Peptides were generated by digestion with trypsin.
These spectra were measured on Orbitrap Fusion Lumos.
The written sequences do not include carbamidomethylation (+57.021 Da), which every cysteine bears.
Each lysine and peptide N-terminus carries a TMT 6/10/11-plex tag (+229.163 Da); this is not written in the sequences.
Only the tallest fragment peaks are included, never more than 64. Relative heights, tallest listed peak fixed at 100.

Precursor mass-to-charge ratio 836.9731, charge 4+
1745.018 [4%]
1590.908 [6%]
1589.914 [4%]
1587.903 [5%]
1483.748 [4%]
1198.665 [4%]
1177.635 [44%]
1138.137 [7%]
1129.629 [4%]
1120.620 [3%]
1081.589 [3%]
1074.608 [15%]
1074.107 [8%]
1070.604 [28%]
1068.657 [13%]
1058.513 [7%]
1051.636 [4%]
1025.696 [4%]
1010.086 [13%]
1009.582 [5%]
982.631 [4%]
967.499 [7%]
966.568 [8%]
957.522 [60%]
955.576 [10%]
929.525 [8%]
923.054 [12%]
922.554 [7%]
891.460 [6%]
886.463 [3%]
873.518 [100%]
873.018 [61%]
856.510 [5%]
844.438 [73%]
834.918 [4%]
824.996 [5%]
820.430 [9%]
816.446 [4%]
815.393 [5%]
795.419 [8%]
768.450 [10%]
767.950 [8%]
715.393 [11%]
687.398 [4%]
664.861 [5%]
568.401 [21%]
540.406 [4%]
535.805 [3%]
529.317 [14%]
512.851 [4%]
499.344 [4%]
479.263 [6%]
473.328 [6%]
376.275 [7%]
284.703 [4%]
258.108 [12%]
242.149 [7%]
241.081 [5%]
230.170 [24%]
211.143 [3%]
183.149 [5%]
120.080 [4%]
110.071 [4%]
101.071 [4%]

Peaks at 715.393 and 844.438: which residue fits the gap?
With a residue mass of 129.043, glutamate (E) matches the gap of 129.045.

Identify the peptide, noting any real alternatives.
IGEWELIQESSVPLKPLFGPGYTGIR [0.99]

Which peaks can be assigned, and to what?
820.430 [y8], 967.499 [y9], 1177.635 [y11], 767.950 [y12^2], 1745.018 [y14], 873.018 [y14^2], 922.554 [y15^2], 1009.582 [y17^2], 1074.107 [y18^2], 1138.137 [y19^2], 529.317 [b3], 715.393 [b4], 844.438 [b5], 957.522 [b6], 1070.604 [b7], 1198.665 [b8], 1129.629 [y19-NH3^2], 1483.748 [b11-H2O], 687.398 [a4], 816.446 [a5], 929.525 [a6], 183.149 [internal PL-CO], 211.143 [internal PL], 242.149 [internal IQ], 258.108 [internal QE], 568.401 [internal PLK], 101.071 [imm Q], 120.080 [imm F], 230.170 [cleaved tag], 768.450 [y12^2 M+1], 873.518 [y14^2 M+1], 923.054 [y15^2 M+1], 1074.608 [y18^2 M+1]

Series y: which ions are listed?
y8, y9, y11, y12, y14, y15, y17, y18 and y19.

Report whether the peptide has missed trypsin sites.
No site was missed.

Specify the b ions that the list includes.
b3, b4, b5, b6, b7 and b8.

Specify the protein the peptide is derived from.
Triosephosphate isomerase (USP5, A0ABI7XRR2), residues 337 to 362.